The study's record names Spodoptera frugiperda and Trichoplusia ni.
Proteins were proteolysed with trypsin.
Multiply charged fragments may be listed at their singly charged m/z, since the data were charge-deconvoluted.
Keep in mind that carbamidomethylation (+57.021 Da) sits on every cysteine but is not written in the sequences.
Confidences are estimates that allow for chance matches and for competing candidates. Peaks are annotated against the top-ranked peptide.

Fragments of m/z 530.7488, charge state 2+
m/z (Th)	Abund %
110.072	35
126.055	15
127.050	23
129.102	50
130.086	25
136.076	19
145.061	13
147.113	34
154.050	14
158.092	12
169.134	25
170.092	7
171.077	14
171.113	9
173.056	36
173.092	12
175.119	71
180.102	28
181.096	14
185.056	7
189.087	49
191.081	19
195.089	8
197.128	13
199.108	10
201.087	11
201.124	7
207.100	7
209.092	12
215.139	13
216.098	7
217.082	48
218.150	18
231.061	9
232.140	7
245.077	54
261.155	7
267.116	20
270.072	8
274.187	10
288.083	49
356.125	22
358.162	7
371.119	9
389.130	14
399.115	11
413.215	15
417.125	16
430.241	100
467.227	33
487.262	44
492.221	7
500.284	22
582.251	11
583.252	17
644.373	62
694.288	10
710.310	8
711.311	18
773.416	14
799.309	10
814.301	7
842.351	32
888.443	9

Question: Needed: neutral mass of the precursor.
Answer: By the relation M = (m/z − 1.00728) × 2, M is 1059.483 Da.

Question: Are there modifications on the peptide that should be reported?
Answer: Modifications to report: none.

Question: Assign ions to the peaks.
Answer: [(175.12, "y1 +R"), (232.14, "y2 +G"), (430.24, "y4 +PT"), (644.37, "y6 +IT"), (773.42, "y7 +E"), (888.44, "y8 +D"), (173.06, "b2 +GD"), (288.08, "b3 +D"), (417.13, "b4 +E"), (158.09, "y1-NH3"), (413.22, "y4-NH3"), (270.07, "b3-H2O"), (399.12, "b4-H2O"), (145.06, "a2"), (389.13, "a4"), (358.16, "internal DEI")]

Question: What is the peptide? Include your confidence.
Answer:
1) GDDEITPTGR, probability 0.99